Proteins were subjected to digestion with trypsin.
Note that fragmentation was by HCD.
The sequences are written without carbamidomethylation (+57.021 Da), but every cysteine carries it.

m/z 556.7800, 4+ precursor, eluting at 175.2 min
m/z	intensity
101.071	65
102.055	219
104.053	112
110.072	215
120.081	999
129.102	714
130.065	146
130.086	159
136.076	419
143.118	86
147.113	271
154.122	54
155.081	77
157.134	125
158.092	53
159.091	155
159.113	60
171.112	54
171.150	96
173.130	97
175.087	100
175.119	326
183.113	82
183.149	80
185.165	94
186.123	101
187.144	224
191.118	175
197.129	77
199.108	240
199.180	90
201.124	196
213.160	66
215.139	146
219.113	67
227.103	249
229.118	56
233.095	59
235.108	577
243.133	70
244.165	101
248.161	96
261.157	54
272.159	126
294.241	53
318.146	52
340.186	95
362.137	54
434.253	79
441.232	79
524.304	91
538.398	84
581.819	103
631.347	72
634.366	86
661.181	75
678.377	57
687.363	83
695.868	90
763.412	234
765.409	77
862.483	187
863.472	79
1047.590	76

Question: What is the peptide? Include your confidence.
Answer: DFPELTMEVDGKVESIMKR (0.99)

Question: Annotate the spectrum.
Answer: imm. F (120.081); a2 (235.108); y1 (175.119); y6 (763.412); imm. E (102.055); y7 (862.483); imm. M (104.053); y10^2+ (581.819); int PEL (340.186); y9^2+ (524.304); y12^2+ (695.868); y5 (634.366); y12-NH3^2+ (687.363); y3 (434.253); int PELT (441.232); y9 (1047.590); y11^2+ (631.347); int TME (362.137); y1-NH3 (158.092)

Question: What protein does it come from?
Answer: V-type proton ATPase catalytic subunit A (ATP6V1A, P38606), residues 290 to 308.

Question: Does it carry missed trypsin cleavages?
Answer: Number missed: 2, directly after K12 and K18.

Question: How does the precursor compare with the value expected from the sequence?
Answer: Theoretical m/z = 556.7802, thus error = -0.3 ppm.

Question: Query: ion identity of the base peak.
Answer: The ion imm. F accounts for m/z 120.081: the immonium ion of phenylalanine.